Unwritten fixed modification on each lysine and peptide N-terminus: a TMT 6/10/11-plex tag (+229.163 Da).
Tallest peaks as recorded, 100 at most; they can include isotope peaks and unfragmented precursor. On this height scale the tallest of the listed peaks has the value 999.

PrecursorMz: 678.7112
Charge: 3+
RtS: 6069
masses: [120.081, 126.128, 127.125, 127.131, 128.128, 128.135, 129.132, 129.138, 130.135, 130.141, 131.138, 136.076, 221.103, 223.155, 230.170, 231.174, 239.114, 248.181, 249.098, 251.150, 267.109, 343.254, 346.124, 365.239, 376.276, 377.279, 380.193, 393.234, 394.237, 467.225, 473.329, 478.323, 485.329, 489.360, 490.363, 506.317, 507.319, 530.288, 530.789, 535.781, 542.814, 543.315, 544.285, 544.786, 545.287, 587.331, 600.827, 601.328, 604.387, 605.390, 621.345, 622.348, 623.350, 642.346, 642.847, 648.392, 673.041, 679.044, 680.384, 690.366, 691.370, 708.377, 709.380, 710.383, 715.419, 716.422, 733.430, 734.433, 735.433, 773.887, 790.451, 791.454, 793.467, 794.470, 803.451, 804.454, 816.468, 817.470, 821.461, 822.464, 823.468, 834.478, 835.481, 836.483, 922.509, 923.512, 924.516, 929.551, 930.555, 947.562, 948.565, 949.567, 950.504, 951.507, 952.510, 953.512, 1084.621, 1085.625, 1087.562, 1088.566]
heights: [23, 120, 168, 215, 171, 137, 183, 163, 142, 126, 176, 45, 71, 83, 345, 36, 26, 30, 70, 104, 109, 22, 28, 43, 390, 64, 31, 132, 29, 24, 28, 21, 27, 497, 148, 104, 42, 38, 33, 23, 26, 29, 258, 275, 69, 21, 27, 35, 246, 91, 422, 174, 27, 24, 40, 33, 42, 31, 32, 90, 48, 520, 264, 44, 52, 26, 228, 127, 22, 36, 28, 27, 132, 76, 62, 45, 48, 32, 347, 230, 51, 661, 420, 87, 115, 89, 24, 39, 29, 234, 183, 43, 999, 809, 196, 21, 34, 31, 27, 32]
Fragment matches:
m/z 950.504: b6
m/z 951.507: b6 isotope
m/z 834.478: y5
m/z 708.377: b4
m/z 489.360: y2
m/z 621.345: b3
m/z 835.481: y5 isotope
m/z 376.276: y1
m/z 821.461: b5
m/z 230.170: tag ion
m/z 544.786: b7^2 isotope
m/z 709.380: b4 isotope
m/z 544.285: b7^2
m/z 604.387: y3
m/z 947.562: y6
m/z 822.464: b5 isotope
m/z 733.430: y4
m/z 127.131: reporter
m/z 952.510: b6 2nd isotope
m/z 948.565: y6 isotope
m/z 129.132: reporter
m/z 131.138: reporter
m/z 622.348: b3 isotope
m/z 128.128: reporter
m/z 127.125: reporter
m/z 129.138: reporter
m/z 490.363: y2 isotope
m/z 130.135: reporter
m/z 128.135: reporter
m/z 393.234: b1
m/z 793.467: a5
m/z 734.433: y4 isotope
m/z 130.141: reporter
m/z 126.128: reporter
m/z 922.509: a6
m/z 267.109: internal EH
m/z 251.150: internal HL
m/z 506.317: b2
m/z 605.390: y3 isotope
m/z 690.366: b4-18
m/z 923.512: a6 isotope
m/z 836.483: y5 2nd isotope
m/z 223.155: internal HL-28
m/z 794.470: a5 isotope
m/z 249.098: internal EH-18
m/z 545.287: b7^2 2nd isotope
m/z 377.279: y1 isotope
m/z 803.451: b5-18
m/z 715.419: y4-18
m/z 823.468: b5 2nd isotope
m/z 816.468: y5-18
m/z 691.370: b4-18 isotope
m/z 804.454: b5-18 isotope
m/z 136.076: immonium Y
m/z 710.383: b4 2nd isotope
m/z 365.239: a1
m/z 949.567: y6 2nd isotope
m/z 507.319: b2 isotope
m/z 673.041: parent-17^3
m/z 929.551: y6-18
m/z 231.174: tag ion isotope
m/z 601.328: b8^2 isotope
m/z 1084.621: y7
m/z 680.384: a4
m/z 1088.566: b7 isotope
m/z 817.470: y5-18 isotope
m/z 1085.625: y7 isotope
m/z 380.193: internal IEH
m/z 930.555: y6-18 isotope
m/z 543.315: y7^2 isotope
m/z 394.237: b1 isotope
m/z 346.124: internal TED
m/z 623.350: b3 2nd isotope
m/z 600.827: b8^2
m/z 1087.562: b7
m/z 239.114: internal EH-28
m/z 542.814: y7^2
m/z 716.422: y4-18 isotope
m/z 642.346: b9-18^2
m/z 467.225: internal SIEH
m/z 924.516: a6 2nd isotope
m/z 735.433: y4 2nd isotope
m/z 478.323: a2
m/z 953.512: b6 3rd isotope
Peptide candidates:
#1 YIDSIEHLTEDLK, probability 0.99
Modifications: only the fixed ones
Chemical formula: C86[13C]8H150N18[15N]2O29
Mass error: +1.5 ppm
Matched intensity: 96%
Bond coverage: 12 of 12
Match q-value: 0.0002
From protein: GM02445p (Dmel\CG11679, Q9VXQ8)
Neutral mass: 2033.112 Da
Order not fixed by the main ion series: none

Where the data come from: Species of origin: Drosophila melanogaster. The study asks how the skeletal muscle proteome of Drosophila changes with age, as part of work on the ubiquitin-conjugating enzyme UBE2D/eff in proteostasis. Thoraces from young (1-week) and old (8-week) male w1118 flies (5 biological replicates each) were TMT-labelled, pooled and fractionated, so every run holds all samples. Thoraces (50 per sample) homogenised in 8 M urea, LysC/trypsin digestion, TMT 10-plex labelling, pooled, basic pH reverse-phase fractionation, acidic pH C18 nanoLC-MS/MS on Orbitrap Fusion, data-dependent HCD. The sample was digested using trypsin. For these measurements the instrument was Orbitrap Fusion and fragmentation was done by HCD.